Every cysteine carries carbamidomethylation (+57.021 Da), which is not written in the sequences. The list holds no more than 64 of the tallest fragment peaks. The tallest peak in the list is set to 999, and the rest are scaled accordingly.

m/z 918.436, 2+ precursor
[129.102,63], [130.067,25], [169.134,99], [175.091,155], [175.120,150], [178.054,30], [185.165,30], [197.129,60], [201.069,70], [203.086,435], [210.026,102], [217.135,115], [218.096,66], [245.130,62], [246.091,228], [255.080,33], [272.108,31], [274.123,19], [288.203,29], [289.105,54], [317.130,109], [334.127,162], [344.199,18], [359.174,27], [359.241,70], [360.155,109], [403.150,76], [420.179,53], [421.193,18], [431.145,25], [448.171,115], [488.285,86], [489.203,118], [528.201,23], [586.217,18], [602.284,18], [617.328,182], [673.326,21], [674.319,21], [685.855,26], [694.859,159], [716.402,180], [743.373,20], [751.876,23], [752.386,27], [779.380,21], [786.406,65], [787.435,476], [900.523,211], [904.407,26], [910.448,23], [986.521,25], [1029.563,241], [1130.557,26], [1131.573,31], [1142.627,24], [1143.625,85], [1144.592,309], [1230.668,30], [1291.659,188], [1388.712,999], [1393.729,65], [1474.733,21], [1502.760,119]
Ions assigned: 175.091 = a2, 175.120 = y1, 203.086 = b2, 217.135 = internal PF-CO, 218.096 = internal MN-CO, 245.130 = internal PF, 246.091 = internal MN, 288.203 = y2, 317.130 = internal AMN, 334.127 = b3, 359.174 = internal NPF, 359.241 = y3, 360.155 = internal PFD, 420.179 = a4, 431.145 = b4-NH3, 448.171 = b4, 488.285 = y4, 489.203 = internal PFDE, 528.201 = b5-NH3, 602.284 = internal PFDEI, 617.328 = y5, 673.326 = internal PFDEIA, 685.855 = y12-H2O^2, 694.859 = y12^2, 716.402 = y6, 743.373 = y13-NH3^2, 751.876 = y13^2, 787.435 = y7, 900.523 = y8, 1029.563 = y9, 1144.592 = y10, 1291.659 = y11, 1388.712 = y12, 1502.760 = y13
Suggested sequence: MAMNPFDEIAVEEAIR (confidence 99%)
Modifications: none
Monoisotopic mass: 1834.8594 Da
Bonds covered: 14 of 15
Measured neutral mass: 1834.857 Da

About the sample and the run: Cleaved with trypsin. Note that the instrument was Q Exactive.